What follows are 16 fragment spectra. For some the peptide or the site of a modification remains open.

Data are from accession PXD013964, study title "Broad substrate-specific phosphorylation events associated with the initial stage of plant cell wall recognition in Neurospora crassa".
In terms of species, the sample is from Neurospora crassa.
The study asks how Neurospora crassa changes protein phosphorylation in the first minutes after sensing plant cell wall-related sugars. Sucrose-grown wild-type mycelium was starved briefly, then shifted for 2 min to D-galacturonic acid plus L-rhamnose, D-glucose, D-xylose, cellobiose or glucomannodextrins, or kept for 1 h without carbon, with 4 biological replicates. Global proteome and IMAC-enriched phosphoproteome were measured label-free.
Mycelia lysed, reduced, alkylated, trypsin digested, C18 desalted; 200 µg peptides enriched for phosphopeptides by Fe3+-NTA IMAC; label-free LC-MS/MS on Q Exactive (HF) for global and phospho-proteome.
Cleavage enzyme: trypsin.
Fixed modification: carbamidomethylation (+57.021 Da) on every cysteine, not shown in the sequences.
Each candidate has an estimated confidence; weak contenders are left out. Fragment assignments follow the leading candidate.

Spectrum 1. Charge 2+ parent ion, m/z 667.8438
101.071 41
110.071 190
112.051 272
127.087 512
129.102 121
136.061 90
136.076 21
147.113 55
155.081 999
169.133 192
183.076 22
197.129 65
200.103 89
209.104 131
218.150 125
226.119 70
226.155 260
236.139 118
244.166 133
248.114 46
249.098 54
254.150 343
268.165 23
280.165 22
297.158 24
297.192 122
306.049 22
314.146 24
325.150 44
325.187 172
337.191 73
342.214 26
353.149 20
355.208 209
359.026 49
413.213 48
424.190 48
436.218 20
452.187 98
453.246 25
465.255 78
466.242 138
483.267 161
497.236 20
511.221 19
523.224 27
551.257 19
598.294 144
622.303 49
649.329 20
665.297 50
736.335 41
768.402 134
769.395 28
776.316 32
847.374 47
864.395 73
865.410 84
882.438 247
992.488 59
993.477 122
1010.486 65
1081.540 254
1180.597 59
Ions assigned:
147.113 y1 +K
218.150 y2 +A
355.208 y3 +H
483.267 y4 +Q
598.294 y5 +D
768.402 y7 +VA
882.438 y8 +N
1081.540 y10 +AQ
1180.597 y11 +V
155.081 b2 +GP
254.150 b3 +V
325.187 b4 +A
453.246 b5 +Q
129.102 y1-H2O
465.255 y4-H2O
466.242 y4-NH3
865.410 y8-NH3
992.488 y9-H2O
993.477 y9-NH3
497.236 y9-NH3^2
236.139 b3-H2O
436.218 b5-NH3
649.329 b7-NH3
127.087 a2
226.155 a3
297.192 a4
169.133 internal-PV-CO
197.129 internal-PV
200.103 internal-AQ
209.104 internal-HA
268.165 internal-PVA
314.146 internal-AQN
413.213 internal-VAQN
452.187 internal-ADQH
101.071 imm(Q)
110.071 imm(H)
Best hit: GPVAQNVADQHAK
Confidence: very strong, 99%
Precursor mass error: -0.6 ppm; Share of listed intensity explained: 79%; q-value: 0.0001; Observed mass: 1333.673 Da

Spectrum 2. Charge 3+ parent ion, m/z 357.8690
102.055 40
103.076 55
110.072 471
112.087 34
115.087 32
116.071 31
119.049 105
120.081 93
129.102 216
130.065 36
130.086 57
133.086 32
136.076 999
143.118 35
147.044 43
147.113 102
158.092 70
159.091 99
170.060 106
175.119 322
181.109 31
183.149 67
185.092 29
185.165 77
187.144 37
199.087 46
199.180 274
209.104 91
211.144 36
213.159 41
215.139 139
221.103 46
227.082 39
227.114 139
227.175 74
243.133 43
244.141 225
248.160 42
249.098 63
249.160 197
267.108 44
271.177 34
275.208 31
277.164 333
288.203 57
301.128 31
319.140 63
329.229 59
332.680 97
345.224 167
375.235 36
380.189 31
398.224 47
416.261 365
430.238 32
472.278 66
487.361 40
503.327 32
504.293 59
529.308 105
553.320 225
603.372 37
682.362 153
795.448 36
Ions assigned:
175.119 y1 +R
288.203 y2 +I
345.224 y3 +G
416.261 y4 +A
553.320 y5 +H
277.164 y5^2
682.362 y6 +E
795.448 y7 +L
398.224 y7^2
158.092 y1-NH3
271.177 y2-NH3
332.680 y6-H2O^2
249.160 a2
181.109 internal-HA-CO
199.180 internal-IL-CO
209.104 internal-HA
215.139 internal-LE-CO
227.175 internal-IL
243.133 internal-LE
249.098 internal-EH-H2O
267.108 internal-EH
102.055 imm(E)
110.072 imm(H)
112.087 imm(R-NH3)
136.076 imm(Y)
Best hit: YILEHAGIR
Confidence: very strong, 99%
Precursor mass error: -2.0 ppm; Share of listed intensity explained: 64%; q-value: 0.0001; Observed mass: 1070.585 Da

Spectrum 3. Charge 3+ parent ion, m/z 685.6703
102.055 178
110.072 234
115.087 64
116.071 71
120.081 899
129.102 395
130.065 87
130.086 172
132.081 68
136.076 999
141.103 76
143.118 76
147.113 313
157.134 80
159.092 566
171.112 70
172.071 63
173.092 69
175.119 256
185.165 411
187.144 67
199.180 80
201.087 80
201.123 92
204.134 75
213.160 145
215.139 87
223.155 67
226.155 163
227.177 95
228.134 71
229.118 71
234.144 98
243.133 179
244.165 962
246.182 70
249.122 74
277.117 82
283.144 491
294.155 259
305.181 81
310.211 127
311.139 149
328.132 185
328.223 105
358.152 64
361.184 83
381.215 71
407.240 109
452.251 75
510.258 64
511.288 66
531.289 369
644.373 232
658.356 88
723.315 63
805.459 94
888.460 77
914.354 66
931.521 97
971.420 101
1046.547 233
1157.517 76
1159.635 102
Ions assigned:
147.113 y1 +K
234.144 y2 +S
381.215 y3 +F
510.258 y4 +E
888.460 y7 +HQI
311.139 b2 +YF
129.102 y1-H2O
130.086 y1-NH3
283.144 a2
102.055 imm(E)
110.072 imm(H)
120.081 imm(F)
136.076 imm(Y)
Best hit: YFEAINGMLQHQIEFSK
Confidence: strong, 90%
Precursor mass error: -2.0 ppm; Share of listed intensity explained: 37%; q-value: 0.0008; Observed mass: 2053.989 Da

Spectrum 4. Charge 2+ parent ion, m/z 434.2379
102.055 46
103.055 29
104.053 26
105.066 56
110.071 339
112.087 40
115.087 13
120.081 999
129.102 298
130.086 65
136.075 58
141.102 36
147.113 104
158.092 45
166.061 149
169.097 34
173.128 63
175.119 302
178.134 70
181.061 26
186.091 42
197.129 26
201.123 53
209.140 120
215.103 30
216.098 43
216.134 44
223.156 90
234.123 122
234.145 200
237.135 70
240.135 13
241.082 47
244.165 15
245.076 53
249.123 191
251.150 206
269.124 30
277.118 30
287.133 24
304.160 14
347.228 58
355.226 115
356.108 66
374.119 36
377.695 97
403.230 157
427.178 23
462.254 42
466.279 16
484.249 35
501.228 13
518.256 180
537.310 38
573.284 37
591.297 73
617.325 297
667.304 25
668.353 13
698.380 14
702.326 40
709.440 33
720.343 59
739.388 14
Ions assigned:
175.119 y1 +R
304.160 y2 +E
403.230 y3 +V
518.256 y4 +D
617.325 y5 +V
377.695 y6^2 +H
251.150 b2 +LH
158.092 y1-NH3
287.133 y2-NH3
501.228 y4-NH3
223.156 a2
102.055 imm(E)
110.071 imm(H)
112.087 imm(R-NH3)
Best hit: LHVDVER
Confidence: very strong, 99%
Precursor mass error: +0.3 ppm; Share of listed intensity explained: 32%; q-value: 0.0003; Observed mass: 866.461 Da

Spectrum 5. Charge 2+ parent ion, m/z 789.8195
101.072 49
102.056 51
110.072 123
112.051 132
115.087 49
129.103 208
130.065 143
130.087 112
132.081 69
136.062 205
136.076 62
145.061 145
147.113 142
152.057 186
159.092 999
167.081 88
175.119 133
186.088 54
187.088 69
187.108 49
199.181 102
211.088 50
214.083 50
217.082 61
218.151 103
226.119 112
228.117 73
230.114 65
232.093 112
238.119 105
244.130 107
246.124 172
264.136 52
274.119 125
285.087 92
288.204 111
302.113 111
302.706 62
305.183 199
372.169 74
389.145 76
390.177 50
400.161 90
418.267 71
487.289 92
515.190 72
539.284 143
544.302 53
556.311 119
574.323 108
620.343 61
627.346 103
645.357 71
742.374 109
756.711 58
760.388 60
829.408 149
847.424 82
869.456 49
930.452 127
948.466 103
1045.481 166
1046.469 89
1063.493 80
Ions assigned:
147.113 y1 +K
218.151 y2 +A
305.183 y3 +S
418.267 y4 +L
372.169 y7^2 +ASS[Phospho]
145.061 b2 +SG
232.093 b3 +S
129.103 y1-H2O
130.087 y1-NH3
487.289 y5-H3PO4
574.323 y6-H3PO4
645.357 y7-H3PO4
760.388 y8-H3PO4
847.424 y9-H3PO4
948.466 y10-H3PO4
1063.493 y11-H3PO4
214.083 b3-H2O
400.161 b4-H2O
515.190 b5-H2O
389.145 internal-SWD
159.092 imm(W)
Best hit: SGSWDTSDASS[Phospho]LSAK
Confidence: moderate, 80%
Next best: SGSWDTSDAS[Phospho]SLSAK (very weak, 15%)
Same sequence; the site is what is uncertain.
Observed mass: 1577.624 Da

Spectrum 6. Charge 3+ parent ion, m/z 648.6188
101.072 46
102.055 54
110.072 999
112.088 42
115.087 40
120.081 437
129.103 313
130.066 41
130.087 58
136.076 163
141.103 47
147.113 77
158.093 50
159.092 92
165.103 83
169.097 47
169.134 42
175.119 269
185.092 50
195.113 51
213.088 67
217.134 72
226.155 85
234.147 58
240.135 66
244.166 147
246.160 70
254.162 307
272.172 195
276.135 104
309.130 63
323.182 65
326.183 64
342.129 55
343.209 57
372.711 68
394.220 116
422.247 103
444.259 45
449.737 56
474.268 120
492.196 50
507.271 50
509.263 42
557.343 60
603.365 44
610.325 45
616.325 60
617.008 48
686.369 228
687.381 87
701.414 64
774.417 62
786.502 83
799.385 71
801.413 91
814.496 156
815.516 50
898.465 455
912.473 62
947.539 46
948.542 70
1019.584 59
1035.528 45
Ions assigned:
147.113 y1 +K
244.166 y2 +P
687.381 y5 +WEK
774.417 y6 +S
309.130 b3 +NGH
129.103 y1-H2O
130.087 y1-NH3
226.155 y2-H2O
101.072 imm(Q)
102.055 imm(E)
110.072 imm(H)
120.081 imm(F)
159.092 imm(W)
Best hit: NGHFGTNQS[Phospho]FSWEKPK
Confidence: moderate, 65%
Next best: NGHFGT[Phospho]NQSFSWEKPK (very weak, 20%)
Same sequence; the site is what is uncertain.
Observed mass: 1942.835 Da

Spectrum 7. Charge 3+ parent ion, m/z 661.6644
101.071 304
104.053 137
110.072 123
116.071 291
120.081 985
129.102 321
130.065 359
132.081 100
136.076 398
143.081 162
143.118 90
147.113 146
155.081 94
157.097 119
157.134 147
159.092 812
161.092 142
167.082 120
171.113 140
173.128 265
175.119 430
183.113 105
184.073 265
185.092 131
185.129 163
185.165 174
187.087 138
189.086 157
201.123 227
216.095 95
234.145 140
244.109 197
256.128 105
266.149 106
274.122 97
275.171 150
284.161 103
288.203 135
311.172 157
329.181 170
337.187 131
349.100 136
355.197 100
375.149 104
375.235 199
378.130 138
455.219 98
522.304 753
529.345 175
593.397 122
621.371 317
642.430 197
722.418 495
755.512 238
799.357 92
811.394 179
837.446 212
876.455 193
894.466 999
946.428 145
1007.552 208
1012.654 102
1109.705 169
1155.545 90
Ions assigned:
175.119 y1 +R
288.203 y2 +I
375.235 y3 +S
522.304 y4 +F
621.371 y5 +V
722.418 y6 +T
837.446 y7 +D
894.466 y8 +G
1007.552 y9 +L
201.123 b2 +LS
329.181 b3 +Q
876.455 y8-H2O
183.113 b2-H2O
311.172 b3-H2O
173.128 a2
143.118 internal-LG-CO
171.113 internal-LG
244.109 internal-GW
274.122 internal-LC
349.100 internal-CMG
375.149 internal-MGW
101.071 imm(Q)
104.053 imm(M)
120.081 imm(F)
159.092 imm(W)
Best hit: LSQLCMGWLGDTVFSIR
Confidence: very strong, 99%
Precursor mass error: -2.0 ppm; Share of listed intensity explained: 56%; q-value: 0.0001; Observed mass: 1981.971 Da

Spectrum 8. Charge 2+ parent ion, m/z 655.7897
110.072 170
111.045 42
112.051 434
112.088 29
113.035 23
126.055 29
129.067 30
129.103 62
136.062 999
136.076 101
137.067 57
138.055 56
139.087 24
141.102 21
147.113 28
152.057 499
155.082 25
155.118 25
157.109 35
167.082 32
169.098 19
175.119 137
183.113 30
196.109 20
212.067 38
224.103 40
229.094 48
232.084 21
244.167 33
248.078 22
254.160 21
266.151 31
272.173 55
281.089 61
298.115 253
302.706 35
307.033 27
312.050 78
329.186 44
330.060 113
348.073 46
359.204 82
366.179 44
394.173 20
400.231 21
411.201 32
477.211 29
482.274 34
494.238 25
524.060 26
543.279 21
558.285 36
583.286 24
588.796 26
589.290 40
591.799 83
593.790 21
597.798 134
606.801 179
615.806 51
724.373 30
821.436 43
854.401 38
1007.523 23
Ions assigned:
175.119 y1 +R
359.204 y3 +PS
254.160 b2 +RP
482.274 b4 +LD
157.109 y1-H2O
298.115 y5-H2O^2
854.401 b8-H3PO4
606.801 precursor-H3PO4^2
112.088 imm(R-NH3)
Best hit: RPLDESSS[Phospho]PSR
Confidence: weak, 40%
Next best: RPLDES[Phospho]SSPSR (very weak, 35%); RPLDESS[Phospho]SPSR (very weak, 20%)
Same sequence; the site is what is uncertain.
Observed mass: 1309.565 Da

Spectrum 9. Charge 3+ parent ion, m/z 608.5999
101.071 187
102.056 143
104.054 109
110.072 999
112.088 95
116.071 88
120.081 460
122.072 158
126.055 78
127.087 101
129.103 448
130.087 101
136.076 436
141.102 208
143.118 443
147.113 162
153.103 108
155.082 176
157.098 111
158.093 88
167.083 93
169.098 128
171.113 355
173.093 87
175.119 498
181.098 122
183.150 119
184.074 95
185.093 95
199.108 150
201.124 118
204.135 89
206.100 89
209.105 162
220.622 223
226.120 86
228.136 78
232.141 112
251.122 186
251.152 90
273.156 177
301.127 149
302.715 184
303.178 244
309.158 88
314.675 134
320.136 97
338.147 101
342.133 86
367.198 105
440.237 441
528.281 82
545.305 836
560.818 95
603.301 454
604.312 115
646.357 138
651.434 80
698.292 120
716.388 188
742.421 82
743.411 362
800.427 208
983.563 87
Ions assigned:
175.119 y1 +R
232.141 y2 +G
303.178 y3 +A
440.237 y4 +H
220.622 y4^2
603.301 y5 +Y
716.388 y6 +L
158.093 y1-NH3
698.292 b7-H3PO4
101.071 imm(Q)
110.072 imm(H)
112.088 imm(R-NH3)
136.076 imm(Y)
Best hit: SGPSHYS[Phospho]PSQLYHAGR
Confidence: moderate, 65%
Next best: SGPS[Phospho]HYSPSQLYHAGR (very weak, 10%); SGPSHYSPS[Phospho]QLYHAGR (very weak, 5%); S[Phospho]GPSHYSPSQLYHAGR (very weak, 5%)
Same sequence; the site is what is uncertain.
Observed mass: 1822.778 Da

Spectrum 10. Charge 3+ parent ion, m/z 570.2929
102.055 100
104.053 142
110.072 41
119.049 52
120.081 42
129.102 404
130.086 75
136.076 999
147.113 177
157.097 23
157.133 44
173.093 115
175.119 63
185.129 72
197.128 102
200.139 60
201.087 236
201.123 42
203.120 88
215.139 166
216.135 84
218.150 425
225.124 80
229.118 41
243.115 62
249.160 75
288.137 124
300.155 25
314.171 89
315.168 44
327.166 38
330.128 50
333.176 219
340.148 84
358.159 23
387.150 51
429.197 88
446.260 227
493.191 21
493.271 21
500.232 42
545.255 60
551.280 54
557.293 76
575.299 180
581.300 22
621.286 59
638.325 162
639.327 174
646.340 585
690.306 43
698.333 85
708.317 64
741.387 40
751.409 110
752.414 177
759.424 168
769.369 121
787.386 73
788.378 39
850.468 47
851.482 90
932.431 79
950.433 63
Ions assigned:
147.113 y1 +K
218.150 y2 +A
333.176 y3 +D
446.260 y4 +L
575.299 y5 +E
646.340 y6 +A
759.424 y7 +I
787.386 b7
129.102 y1-H2O
130.086 y1-NH3
200.139 y2-H2O
201.123 y2-NH3
315.168 y3-H2O
557.293 y5-H2O
225.124 b2-H2O
698.333 b6-H2O
769.369 b7-H2O
932.431 b8-H2O
102.055 a1
215.139 a2
157.133 internal-IA-CO
173.093 internal-EA-CO
185.129 internal-IA
201.087 internal-EA
216.135 internal-SK
229.118 internal-LD
300.155 internal-LDA
314.171 internal-IAE
330.128 internal-EEA
340.148 internal-ELD-H2O
358.159 internal-ELD
429.197 internal-AELD
493.191 internal-EEAY
136.076 imm(Y)
Best hit: ELSKEEAYIAELDAK
Confidence: very strong, 99%
Precursor mass error: +0.1 ppm; Share of listed intensity explained: 71%; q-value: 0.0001; Observed mass: 1707.857 Da

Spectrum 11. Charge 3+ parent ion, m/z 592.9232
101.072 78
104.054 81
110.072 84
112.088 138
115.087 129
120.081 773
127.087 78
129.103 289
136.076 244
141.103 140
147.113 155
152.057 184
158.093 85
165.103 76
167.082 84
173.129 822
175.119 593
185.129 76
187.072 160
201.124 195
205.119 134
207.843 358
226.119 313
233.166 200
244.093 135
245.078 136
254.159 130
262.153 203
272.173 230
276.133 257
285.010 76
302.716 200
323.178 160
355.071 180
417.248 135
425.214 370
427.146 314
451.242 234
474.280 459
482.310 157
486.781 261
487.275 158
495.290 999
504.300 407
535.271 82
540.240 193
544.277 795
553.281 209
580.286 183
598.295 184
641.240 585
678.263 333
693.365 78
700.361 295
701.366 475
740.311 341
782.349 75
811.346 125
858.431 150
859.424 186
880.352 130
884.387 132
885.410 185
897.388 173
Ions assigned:
175.119 y1 +R
262.153 y2 +S
425.214 y3 +Y
540.240 y4 +D
782.349 y6 +NQ
158.093 y1-NH3
880.352 y7-NH3
127.087 b2-NH3^2
598.295 b6-H3PO4
678.263 b6-H2O
101.072 imm(Q)
112.088 imm(R-NH3)
136.076 imm(Y)
Best hit: RLS[Phospho]DGSIADNQDYSR
Confidence: moderate, 65%
Next best: RLSDGS[Phospho]IADNQDYSR (very weak, 25%)
Same sequence; the site is what is uncertain.
Observed mass: 1775.748 Da

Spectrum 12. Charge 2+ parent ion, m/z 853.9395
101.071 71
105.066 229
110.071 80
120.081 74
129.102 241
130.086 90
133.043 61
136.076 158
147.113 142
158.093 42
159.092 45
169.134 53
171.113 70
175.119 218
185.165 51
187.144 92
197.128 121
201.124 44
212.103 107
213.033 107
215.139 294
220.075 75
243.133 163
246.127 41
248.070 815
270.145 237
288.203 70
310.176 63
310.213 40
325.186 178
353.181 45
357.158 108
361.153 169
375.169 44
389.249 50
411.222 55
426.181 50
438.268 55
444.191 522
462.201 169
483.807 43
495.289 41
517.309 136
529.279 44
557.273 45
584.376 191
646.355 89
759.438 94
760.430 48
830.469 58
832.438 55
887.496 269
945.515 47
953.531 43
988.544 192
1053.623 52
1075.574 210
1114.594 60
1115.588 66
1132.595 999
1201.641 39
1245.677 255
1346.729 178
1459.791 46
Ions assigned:
175.119 y1 +R
288.203 y2 +L
389.249 y3 +T
517.309 y4 +Q
646.355 y5 +E
759.438 y6 +L
830.469 y7 +A
887.496 y8 +G
988.544 y9 +T
1075.574 y10 +S
1132.595 y11 +G
1245.677 y12 +I
1346.729 y13 +T
248.070 b2 +SC
361.153 b3 +L
462.201 b4 +T
158.093 y1-NH3
529.279 y10-H2O^2
1114.594 y11-H2O
444.191 b4-H2O
557.273 b5-H2O
220.075 a2
171.113 internal-IG
187.144 internal-LT-CO
197.128 internal-LT-H2O
215.139 internal-LT
243.133 internal-LE
357.158 internal-CLT-H2O
375.169 internal-CLT
101.071 imm(Q)
133.043 imm(C(cam))
1115.588 y11-H2O iso1
Best hit: SCLTIGSTGALEQTLR
Confidence: very strong, 99%
Precursor mass error: -1.4 ppm; Share of listed intensity explained: 68%; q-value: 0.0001; Observed mass: 1705.864 Da

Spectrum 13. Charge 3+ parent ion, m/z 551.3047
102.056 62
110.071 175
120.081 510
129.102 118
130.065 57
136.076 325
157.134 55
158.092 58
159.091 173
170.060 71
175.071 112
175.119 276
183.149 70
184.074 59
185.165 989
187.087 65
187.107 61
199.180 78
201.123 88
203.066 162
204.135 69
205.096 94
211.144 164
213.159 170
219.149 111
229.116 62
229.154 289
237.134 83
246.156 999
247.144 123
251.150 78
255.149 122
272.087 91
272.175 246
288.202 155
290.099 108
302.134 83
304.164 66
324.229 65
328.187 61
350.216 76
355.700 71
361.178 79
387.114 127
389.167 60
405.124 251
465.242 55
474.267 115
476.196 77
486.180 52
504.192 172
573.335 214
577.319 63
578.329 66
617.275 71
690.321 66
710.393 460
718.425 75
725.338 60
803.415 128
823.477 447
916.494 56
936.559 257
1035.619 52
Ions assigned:
175.119 y1 +R
246.156 y2 +A
361.178 y3 +D
474.267 y4 +I
573.335 y5 +V
710.393 y6 +H
355.700 y6^2
823.477 y7 +L
936.559 y8 +I
1035.619 y9 +V
213.159 b2 +VI
328.187 b3 +D
617.275 b6 +SSD
158.092 y1-NH3
185.165 a2
175.071 internal-SS
201.123 internal-ID-CO
203.066 internal-DS
229.116 internal-ID
237.134 internal-HV
251.150 internal-LH
272.087 internal-DSS-H2O
290.099 internal-DSS
302.134 internal-SDV
350.216 internal-LHV
389.167 internal-SSDV
405.124 internal-DSSD
465.242 internal-HVID
110.071 imm(H)
Best hit: VIDSSDVILHVIDAR
Confidence: very strong, 99%
Precursor mass error: -1.1 ppm; Share of listed intensity explained: 58%; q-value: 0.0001; Observed mass: 1650.892 Da

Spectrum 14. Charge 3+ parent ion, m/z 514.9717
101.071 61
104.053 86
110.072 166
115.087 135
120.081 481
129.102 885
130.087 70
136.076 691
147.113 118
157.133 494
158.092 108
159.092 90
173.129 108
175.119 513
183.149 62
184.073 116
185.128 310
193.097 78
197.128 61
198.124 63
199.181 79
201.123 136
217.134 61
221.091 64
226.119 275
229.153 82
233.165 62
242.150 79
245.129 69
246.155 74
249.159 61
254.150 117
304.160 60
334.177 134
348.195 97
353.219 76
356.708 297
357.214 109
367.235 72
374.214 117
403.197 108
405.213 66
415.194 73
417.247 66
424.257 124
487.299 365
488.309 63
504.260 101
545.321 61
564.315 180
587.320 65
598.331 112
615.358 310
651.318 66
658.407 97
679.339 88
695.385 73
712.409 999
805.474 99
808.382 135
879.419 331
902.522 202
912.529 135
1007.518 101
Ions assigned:
175.119 y1 +R
246.155 y2 +A
374.214 y3 +Q
487.299 y4 +L
615.358 y5 +Q
712.409 y6 +P
356.708 y6^2
912.529 y8 +SI
185.128 b2 +AL
158.092 y1-NH3
598.331 y5-NH3
695.385 y6-NH3
348.195 y6-NH3^2
157.133 a2
173.129 internal-IS-CO
193.097 internal-GY-CO
198.124 internal-PQ-CO
201.123 internal-IS
221.091 internal-GY
226.119 internal-PQ
242.150 internal-QL
334.177 internal-LGY
101.071 imm(Q)
136.076 imm(Y)
Best hit: ALLGYISIPQLQAR
Confidence: very strong, 99%
Precursor mass error: +0.2 ppm; Share of listed intensity explained: 53%; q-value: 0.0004; Observed mass: 1541.893 Da

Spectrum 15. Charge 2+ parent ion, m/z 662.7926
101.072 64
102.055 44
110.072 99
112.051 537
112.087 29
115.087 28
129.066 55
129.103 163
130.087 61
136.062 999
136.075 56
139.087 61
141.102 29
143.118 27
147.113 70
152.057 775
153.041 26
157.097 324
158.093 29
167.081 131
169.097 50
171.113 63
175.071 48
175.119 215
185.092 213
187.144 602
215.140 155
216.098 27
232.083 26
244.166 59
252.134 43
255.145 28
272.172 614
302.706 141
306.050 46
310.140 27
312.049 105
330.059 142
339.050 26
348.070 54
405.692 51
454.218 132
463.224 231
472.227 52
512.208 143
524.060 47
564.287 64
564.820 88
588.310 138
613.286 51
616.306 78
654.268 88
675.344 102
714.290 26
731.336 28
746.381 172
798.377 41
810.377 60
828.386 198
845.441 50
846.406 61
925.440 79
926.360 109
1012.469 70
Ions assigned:
175.119 y1 +R
272.172 y2 +P
714.290 y6
926.360 y8 +PD
512.208 y9^2 +P
215.140 b2 +TI
158.093 y1-NH3
255.145 y2-NH3
616.306 y6-H3PO4
731.336 y7-H3PO4
828.386 y8-H3PO4
925.440 y9-H3PO4
463.224 y9-H3PO4^2
1012.469 y10-H3PO4
187.144 a2
654.268 precursor-NH3^2
310.140 internal-PPD
112.087 imm(R-NH3)
Best hit: TISPPDSTSS[Phospho]PR
Confidence: moderate, 70%
Next best: TISPPDS[Phospho]TSSPR (very weak, 15%); TISPPDSTS[Phospho]SPR (very weak, 5%); TISPPDST[Phospho]SSPR (very weak, 5%)
Same sequence; the site is what is uncertain.
Observed mass: 1323.571 Da

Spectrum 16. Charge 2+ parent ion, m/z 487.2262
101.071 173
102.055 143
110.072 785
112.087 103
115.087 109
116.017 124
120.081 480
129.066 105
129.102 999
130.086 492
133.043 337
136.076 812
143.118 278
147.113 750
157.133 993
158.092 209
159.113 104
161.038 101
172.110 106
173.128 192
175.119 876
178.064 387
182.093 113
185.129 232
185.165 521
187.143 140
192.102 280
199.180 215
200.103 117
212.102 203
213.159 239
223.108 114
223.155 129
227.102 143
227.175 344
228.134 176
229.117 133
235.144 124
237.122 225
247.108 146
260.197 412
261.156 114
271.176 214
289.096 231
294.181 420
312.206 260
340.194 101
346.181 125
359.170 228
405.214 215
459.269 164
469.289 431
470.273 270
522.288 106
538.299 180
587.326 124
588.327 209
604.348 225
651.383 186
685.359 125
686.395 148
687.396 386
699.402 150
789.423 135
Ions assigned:
147.113 y1 +K
294.181 y2 +F
522.288 y4 +VE
685.359 y5 +Y
289.096 b2 +CQ
129.102 y1-H2O
130.086 y1-NH3
405.214 y3-H2O
133.043 a1
101.071 imm(Q)
102.055 imm(E)
120.081 imm(F)
136.076 imm(Y)
Best hit: CQYVEFK
Confidence: very strong, 98%
Precursor mass error: +0.4 ppm; Share of listed intensity explained: 30%; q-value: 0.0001; Observed mass: 972.438 Da